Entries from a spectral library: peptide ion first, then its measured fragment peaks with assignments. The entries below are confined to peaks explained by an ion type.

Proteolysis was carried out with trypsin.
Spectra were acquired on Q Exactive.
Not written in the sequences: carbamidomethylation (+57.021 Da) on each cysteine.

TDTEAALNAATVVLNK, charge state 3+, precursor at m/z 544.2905
[673.426,999] (y6); [473.311,679] (y4); [261.157,512] (y2); [217.083,509] (b2); [374.241,476] (y3);
[589.249,443] (b6); [129.103,402] (y1-H2O); [571.239,330] (b6-H2O); [572.379,327] (y5); [189.088,270] (a2);
[702.330,237] (b7); [518.215,192] (b5); [815.501,186] (y8); [302.135,186] (int. TEA); [500.203,183] (b5-H2O);
[147.113,171] (y1); [373.173,168] (int. TEAA); [726.449,165] (y7-H2O); [244.129,165] (y2-NH3); [684.325,157] (b7-H2O);
[371.232,144] (int. ATVV); [130.086,143] (y1-NH3); [887.423,143] (b9); [300.193,140] (int. TVV); [816.378,140] (b8);
[318.131,78] (b3); [299.172,68] (int. ALN); [799.357,66] (b8-NH3); [429.164,65] (b4-H2O); [1059.511,64] (b11);
[797.492,56] (y8-H2O); [300.121,55] (b3-H2O)
Match confidence: 0.90